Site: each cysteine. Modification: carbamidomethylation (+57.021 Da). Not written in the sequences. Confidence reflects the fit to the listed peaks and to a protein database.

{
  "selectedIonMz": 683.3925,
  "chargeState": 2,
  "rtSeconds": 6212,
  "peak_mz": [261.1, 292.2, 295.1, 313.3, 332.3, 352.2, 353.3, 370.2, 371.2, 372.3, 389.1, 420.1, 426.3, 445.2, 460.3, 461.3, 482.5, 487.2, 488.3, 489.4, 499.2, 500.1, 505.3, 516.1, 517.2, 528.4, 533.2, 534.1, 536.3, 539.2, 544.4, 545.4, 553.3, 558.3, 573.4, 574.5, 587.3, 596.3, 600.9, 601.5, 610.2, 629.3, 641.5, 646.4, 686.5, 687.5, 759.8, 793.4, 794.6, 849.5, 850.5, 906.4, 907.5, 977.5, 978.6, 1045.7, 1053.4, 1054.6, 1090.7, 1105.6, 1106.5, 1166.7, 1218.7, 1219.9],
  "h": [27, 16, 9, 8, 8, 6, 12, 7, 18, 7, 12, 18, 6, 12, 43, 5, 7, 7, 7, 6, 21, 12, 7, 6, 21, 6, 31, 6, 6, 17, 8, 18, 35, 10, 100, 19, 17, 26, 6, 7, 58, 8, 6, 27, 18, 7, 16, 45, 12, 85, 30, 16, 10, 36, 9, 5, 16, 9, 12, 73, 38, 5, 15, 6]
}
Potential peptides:
  KALFLLYQQLE (confidence 0.99)
Chemical formula: C66H104N14O17; Calculated mass: 1364.7704 Da; Mass error: +0.0 ppm; Share of listed intensity explained: 62%; Cleavages seen: 9 of 10; Species: Schizosaccharomyces pombe; Measured neutral mass: 1364.770 Da; Residues the ladder does not order: K1-A2
Marked peaks:
- 261.1: y2
- 389.1: y3
- 517.2: y4
- 793.4: y6
- 906.4: y7
- 1053.4: y8
- 1166.7: y9
- 313.3: b3
- 460.3: b4
- 573.4: b5
- 686.5: b6
- 849.5: b7
- 977.5: b8
- 1105.6: b9
- 553.3: b9^2+
- 1218.7: b10
- 371.2: y3-18
- 499.2: y4-18
- 295.1: b3-18
- 461.3: b4 isotope
- 574.5: b5 isotope
- 687.5: b6 isotope
- 850.5: b7 isotope
- 907.5: y7 isotope
- 978.6: b8 isotope
- 1054.6: y8 isotope
- 1106.5: b9 isotope

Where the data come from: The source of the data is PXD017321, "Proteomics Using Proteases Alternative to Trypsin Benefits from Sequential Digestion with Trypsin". This sample is of Schizosaccharomyces pombe OY26 origin. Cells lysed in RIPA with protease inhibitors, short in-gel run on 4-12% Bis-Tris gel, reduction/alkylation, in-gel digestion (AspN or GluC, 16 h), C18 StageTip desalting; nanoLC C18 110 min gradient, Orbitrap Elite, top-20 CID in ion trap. Recorded for this sample: strain: oy26; material: whole cell lysate; extract: in-gel digest with GluC. The protease here was Glu-C. Fragment spectra were generated by CID and measured on LTQ Orbitrap Elite. Fragment tolerance: 0.5 m/z.